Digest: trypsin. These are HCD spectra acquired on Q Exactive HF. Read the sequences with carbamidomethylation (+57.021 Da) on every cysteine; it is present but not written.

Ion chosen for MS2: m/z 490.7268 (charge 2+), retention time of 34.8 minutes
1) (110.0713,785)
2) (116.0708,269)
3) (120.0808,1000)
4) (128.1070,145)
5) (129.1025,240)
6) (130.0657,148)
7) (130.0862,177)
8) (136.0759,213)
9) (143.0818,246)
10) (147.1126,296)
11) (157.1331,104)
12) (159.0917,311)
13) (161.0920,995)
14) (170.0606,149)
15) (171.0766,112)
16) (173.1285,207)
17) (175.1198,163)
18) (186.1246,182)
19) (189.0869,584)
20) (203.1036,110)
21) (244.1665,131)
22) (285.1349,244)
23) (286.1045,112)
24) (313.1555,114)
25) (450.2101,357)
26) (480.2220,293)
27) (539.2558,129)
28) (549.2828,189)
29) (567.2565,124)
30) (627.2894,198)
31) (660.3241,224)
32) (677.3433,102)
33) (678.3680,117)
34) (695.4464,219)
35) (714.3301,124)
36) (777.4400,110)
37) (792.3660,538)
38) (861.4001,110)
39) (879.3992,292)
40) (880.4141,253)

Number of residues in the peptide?
Its length is 8 residues.

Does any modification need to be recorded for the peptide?
Modifications to report: none.

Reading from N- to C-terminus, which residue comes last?
Phenylalanine (F).

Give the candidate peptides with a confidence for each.
#1 TSDQVHFF | 99%

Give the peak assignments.
120.08 is Imm-F | 161.09 is a2 | 110.07 is Imm-H | 189.09 is b2 | 792.37 is y6 | 450.21 is y3 | 480.22 is internal-DQVH | 879.40 is y7 | 285.13 is internal-HF | 549.28 is y4 | 313.16 is y2 | 286.10 is b3-H2O | 171.08 is b2-H2O | 677.34 is y5

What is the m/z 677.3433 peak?
The annotation at m/z 677.3433 is y5, which stands for the last 5 residues (QVHFF), charge 1+.

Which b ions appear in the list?
b2.

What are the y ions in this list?
y2, y3, y4, y5, y6 and y7.